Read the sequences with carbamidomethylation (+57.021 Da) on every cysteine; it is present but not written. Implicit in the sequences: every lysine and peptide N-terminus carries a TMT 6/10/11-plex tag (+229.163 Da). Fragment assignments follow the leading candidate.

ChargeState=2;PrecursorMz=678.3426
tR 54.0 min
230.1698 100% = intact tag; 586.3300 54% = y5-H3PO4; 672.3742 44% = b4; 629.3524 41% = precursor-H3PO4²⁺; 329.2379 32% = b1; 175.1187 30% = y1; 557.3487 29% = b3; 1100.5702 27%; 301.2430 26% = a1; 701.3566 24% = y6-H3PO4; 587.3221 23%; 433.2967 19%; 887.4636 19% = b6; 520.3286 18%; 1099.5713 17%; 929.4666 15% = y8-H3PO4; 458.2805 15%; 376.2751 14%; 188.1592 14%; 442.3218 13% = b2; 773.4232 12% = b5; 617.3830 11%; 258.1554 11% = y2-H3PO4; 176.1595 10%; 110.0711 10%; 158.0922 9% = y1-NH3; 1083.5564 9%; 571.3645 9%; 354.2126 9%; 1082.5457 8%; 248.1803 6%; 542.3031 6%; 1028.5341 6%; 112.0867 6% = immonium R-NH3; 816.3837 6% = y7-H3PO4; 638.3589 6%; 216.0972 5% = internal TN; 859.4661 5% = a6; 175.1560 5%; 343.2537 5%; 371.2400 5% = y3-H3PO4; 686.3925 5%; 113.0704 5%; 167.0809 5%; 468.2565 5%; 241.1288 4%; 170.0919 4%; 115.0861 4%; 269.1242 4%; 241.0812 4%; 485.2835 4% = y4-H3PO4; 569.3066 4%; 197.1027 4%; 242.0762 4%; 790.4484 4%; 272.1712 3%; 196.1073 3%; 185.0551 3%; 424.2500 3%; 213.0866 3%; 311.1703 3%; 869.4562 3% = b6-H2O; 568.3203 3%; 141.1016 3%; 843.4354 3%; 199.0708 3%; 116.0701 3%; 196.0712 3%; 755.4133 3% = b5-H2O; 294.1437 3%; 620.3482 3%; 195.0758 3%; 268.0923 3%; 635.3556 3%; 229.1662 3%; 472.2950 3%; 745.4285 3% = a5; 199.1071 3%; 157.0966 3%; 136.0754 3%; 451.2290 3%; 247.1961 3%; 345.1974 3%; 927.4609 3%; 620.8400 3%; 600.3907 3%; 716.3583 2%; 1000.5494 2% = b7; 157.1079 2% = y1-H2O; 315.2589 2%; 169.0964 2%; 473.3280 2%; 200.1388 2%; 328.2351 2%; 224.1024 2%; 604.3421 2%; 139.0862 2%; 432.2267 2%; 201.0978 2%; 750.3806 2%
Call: VIDDTNIT[+79.9663]R (almost certain, 99%)
Error: +0.7 ppm
Intensity explained: 55%
Bond coverage: 8 of 8
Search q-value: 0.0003
Species: Homo sapiens
Residues the ladder does not order: none

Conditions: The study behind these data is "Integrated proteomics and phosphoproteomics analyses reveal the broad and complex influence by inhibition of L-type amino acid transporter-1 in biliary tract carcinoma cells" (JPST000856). The sample analysed here came from Homo sapiens. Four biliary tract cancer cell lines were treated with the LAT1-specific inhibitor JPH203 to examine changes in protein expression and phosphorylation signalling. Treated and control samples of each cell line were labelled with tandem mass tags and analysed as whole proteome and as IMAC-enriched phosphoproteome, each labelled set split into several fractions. The digest was prepared with trypsin. Acquired on Q Exactive.